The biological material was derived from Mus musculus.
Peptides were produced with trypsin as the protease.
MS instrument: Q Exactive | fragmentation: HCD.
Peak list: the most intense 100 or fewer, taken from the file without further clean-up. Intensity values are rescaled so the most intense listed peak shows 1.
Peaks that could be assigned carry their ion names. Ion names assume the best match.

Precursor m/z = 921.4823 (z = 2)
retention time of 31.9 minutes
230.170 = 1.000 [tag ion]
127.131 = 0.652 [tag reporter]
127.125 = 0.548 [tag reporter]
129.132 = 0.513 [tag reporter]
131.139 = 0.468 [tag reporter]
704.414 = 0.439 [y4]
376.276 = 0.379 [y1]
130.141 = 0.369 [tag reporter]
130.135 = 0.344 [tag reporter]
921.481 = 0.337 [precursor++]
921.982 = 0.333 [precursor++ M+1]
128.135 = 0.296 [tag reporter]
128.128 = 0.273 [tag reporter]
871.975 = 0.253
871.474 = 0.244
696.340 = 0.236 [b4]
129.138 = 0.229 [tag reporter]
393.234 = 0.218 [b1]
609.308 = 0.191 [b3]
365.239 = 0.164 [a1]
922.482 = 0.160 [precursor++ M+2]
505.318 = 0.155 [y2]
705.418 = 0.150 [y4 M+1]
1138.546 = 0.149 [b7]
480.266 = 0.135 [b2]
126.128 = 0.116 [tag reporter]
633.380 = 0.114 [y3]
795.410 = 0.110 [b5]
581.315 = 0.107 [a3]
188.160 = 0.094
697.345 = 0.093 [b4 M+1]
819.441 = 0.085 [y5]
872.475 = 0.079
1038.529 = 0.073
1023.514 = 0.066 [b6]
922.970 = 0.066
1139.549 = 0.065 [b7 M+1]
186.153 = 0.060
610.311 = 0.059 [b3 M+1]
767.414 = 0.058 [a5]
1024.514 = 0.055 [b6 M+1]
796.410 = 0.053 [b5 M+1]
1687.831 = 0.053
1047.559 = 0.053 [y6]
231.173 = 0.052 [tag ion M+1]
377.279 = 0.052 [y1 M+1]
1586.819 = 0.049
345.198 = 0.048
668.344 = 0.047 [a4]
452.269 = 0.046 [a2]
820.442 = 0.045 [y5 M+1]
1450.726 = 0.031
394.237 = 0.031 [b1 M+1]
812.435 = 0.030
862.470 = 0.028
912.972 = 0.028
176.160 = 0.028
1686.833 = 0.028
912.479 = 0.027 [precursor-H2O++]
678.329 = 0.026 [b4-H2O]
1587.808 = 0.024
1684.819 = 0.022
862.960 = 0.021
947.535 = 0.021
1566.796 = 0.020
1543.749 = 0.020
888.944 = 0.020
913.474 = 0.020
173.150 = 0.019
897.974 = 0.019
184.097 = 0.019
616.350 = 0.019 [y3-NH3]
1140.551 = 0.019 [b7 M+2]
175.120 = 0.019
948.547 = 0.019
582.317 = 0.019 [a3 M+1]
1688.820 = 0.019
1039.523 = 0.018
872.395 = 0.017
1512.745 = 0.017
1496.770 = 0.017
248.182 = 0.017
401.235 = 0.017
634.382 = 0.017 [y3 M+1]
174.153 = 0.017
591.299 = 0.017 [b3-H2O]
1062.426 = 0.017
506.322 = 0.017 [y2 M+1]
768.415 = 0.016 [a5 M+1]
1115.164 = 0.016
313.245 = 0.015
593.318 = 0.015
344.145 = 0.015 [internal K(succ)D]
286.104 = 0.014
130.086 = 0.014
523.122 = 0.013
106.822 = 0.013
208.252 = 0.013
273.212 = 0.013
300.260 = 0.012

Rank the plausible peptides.
(tmt)-YSESVK(succ)DAQEK(tmt), good

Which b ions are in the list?
b1, b2, b3, b4, b5, b6 and b7.

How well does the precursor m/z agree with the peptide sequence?
+2.2 ppm, based on a calculated m/z of 921.4803.